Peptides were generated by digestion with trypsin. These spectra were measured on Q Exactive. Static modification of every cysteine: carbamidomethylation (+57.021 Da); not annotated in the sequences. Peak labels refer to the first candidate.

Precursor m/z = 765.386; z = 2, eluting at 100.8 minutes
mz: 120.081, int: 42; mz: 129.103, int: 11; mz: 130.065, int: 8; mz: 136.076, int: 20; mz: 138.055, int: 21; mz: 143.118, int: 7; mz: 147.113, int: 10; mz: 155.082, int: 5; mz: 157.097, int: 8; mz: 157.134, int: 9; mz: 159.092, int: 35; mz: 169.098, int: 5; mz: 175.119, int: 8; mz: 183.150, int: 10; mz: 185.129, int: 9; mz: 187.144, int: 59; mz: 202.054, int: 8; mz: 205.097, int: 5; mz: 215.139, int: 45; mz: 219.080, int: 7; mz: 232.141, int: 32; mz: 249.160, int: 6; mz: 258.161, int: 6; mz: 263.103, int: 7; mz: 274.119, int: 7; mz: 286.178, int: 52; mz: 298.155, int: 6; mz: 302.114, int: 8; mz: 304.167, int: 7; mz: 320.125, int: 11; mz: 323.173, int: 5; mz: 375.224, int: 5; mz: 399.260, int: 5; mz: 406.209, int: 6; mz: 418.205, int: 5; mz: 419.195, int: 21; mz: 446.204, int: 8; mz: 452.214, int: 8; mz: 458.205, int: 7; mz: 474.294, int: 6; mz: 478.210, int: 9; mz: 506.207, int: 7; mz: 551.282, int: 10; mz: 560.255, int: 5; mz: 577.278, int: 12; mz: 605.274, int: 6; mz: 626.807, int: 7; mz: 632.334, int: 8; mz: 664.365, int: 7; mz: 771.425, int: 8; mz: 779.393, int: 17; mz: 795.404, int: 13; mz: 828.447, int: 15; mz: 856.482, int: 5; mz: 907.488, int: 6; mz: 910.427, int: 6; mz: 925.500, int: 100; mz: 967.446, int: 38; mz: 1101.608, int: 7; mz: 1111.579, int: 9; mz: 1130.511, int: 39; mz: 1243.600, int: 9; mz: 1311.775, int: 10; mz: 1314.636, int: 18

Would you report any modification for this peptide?
None.

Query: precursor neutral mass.
1528.757 Da, i.e. (m/z − 1.00728) × 2.

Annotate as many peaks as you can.
120.081 Imm-F; 129.103 a2+; 147.113 y1+; 157.097 b2+; 159.092 Imm-W; 304.167 b3+; 320.125 int. GFD; 323.173 int. PGPA; 375.224 y3+; 419.195 b4+; 452.214 int. PGPAE; 474.294 y4+; 506.207 int. GFDW; 551.282 int. PGPAEV; 577.278 a5+; 605.274 b5+; 771.425 y7+; 828.447 y8+; 907.488 y9-H2O+; 925.500 y9+; 1111.579 y10+

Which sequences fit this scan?
- VGFDWPGPAEVLDK	0.99
Probably mixed in: TIALYGDYTLADGR, 2+, precursor 764.89. Ions: 175.119 y1+; 215.139 b2+; 232.141 y2+; 286.178 b3+; 399.260 b4+; 418.205 y4+; 632.334 y6+; 795.404 y7+; 910.427 y8+; 967.446 y9+; 1130.511 y10+; 1243.600 y11+; 1314.636 y12+